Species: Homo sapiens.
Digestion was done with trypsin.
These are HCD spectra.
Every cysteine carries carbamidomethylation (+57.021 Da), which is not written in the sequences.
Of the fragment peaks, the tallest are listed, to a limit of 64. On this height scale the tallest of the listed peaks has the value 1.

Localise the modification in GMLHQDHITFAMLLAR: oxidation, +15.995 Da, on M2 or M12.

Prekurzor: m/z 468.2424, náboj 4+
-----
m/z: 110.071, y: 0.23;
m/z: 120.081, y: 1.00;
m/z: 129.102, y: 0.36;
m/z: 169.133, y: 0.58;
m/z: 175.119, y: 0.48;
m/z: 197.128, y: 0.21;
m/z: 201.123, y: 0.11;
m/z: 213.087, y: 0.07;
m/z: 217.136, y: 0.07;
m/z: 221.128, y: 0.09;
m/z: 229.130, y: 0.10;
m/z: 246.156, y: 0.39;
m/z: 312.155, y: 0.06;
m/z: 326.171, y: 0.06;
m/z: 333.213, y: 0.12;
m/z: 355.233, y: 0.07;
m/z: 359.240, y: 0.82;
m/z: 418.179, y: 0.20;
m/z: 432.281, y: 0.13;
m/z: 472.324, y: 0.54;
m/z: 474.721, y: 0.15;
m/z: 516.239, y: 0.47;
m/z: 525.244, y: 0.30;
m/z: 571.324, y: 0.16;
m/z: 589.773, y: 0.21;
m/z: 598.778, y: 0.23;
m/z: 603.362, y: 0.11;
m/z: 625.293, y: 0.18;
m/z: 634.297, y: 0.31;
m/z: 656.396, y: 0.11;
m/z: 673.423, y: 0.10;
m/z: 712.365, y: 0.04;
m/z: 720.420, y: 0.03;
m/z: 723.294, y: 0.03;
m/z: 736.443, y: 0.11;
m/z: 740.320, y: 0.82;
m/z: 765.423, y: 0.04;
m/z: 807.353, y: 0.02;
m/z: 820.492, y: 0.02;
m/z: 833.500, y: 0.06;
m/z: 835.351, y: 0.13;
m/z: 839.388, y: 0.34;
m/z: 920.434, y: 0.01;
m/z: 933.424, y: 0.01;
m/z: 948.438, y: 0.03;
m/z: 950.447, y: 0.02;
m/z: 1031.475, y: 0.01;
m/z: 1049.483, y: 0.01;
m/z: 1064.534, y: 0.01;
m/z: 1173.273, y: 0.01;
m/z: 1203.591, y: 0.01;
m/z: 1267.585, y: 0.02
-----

The modification must be on M2, not on M12, to fit b9 2+ at 525.244, b10 2+ at 598.778 and b11 2+ at 634.297. The modification is located at M2, i.e. GM[Oxidation]LHQDHITFAMLLAR.

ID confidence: 99%
Assigned peaks: 175.119 y1; 246.156 y2; 359.240 y3; 472.324 y4; 603.362 y5; 835.351 b7; 418.179 b7 2+; 948.438 b8; 474.721 b8 2+; 1049.483 b9; 525.244 b9 2+; 598.778 b10 2+; 1267.585 b11; 634.297 b11 2+; 229.130 y2-NH3; 1031.475 b9-H2O; 516.239 b9-H2O 2+; 589.773 b10-H2O 2+; 1203.591 b11-CH4SO; 625.293 b11-H2O 2+; 807.353 a7; 920.434 a8; 110.071 imm. H; 120.081 imm. F